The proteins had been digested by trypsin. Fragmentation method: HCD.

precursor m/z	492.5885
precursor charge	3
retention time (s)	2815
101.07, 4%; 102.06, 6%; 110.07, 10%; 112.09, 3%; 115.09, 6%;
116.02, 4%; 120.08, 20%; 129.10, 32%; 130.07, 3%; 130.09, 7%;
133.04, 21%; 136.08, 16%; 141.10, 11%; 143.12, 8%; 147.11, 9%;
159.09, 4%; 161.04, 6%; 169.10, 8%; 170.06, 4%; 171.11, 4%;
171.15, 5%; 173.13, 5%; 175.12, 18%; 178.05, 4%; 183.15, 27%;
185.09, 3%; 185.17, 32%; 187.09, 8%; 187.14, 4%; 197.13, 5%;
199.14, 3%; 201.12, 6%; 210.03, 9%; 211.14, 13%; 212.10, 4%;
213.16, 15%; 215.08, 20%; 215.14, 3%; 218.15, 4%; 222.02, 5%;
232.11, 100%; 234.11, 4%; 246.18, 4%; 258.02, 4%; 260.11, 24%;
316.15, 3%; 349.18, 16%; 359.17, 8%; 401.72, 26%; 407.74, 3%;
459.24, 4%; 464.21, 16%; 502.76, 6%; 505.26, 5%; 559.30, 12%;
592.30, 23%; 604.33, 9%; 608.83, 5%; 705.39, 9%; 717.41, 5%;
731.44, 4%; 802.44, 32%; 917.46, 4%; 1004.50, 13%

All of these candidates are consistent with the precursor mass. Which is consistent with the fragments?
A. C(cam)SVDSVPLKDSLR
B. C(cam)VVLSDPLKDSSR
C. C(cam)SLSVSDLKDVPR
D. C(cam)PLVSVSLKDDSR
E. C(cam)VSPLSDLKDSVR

The answer is C(cam)VVLSDPLKDSSR, option B. Matched b and y ions per candidate: 2 for A, 15 for B, 1 for C, 1 for D and 5 for E.

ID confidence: 0.99
What each peak is: Imm-R-NH3 (112.09), a1 (133.04), internal VV-CO (171.15), internal LS-CO (173.13), y1 (175.12), internal PL-CO (183.15), internal VL-CO (185.17), internal VV (199.14), internal LS (201.12), internal PL (211.14), internal VL (213.16), a2 (232.11), b2 (260.11), internal LSD (316.15), y3 (349.18), b3 (359.17), y7²⁺ (401.72), y8²⁺ (459.24), y4 (464.21), y9²⁺ (502.76), b5 (559.30), y5 (592.30), y11²⁺ (608.83), y6 (705.39), y7 (802.44), y8 (917.46), y9 (1004.50)